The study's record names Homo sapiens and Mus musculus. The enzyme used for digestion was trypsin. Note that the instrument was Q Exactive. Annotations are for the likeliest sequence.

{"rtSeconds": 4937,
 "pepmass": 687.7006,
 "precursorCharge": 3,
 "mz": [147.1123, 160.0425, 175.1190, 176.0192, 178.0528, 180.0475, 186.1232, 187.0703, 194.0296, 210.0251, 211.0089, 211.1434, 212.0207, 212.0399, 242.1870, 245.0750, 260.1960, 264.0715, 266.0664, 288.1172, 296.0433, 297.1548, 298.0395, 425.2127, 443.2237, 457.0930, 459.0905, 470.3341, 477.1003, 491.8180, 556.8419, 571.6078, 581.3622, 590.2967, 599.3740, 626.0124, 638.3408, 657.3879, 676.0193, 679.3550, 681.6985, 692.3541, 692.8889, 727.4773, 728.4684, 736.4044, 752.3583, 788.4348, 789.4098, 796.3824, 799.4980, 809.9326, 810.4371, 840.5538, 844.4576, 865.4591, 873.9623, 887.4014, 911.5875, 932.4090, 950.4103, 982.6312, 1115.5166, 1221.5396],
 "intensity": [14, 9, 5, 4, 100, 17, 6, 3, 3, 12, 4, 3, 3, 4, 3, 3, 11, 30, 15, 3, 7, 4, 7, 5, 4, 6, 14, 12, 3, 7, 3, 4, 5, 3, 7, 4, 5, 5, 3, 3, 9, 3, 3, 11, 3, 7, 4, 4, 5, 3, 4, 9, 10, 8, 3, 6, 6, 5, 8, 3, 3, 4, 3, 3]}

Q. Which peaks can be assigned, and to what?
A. 147.1123 is y1; 187.0703 is b2; 242.1870 is y2-H2O; 260.1960 is y2; 297.1548 is b3-H2O; 425.2127 is b4-H2O; 443.2237 is b4; 470.3341 is y4; 491.8180 is y9 2+; 581.3622 is y5-H2O; 590.2967 is b5; 599.3740 is y5; 681.6985 is prec-H2O 3+; 692.8889 is y13 2+; 727.4773 is y6; 736.4044 is y14 2+; 796.3824 is b15 2+; 809.9326 is y15 2+; 810.4371 is y15 2+ M+1; 840.5538 is y7; 865.4591 is y16-NH3 2+; 873.9623 is y16 2+; 911.5875 is y8; 932.4090 is b9-H2O; 950.4103 is b9; 982.6312 is y9; 1221.5396 is b12

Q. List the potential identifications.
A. {"EGKQFSSADEAALKEPIIK": "very strong, 99%"}

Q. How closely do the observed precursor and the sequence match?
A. The theoretical value, m/z 687.7003, yields a relative error of +0.5 ppm.

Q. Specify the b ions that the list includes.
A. b2, b4, b5, b9, b12 and b15.

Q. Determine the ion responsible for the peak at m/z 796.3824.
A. m/z 796.3824 = b15 2+; the first 15 residues (EGKQFSSADEAALKE), charge 2+.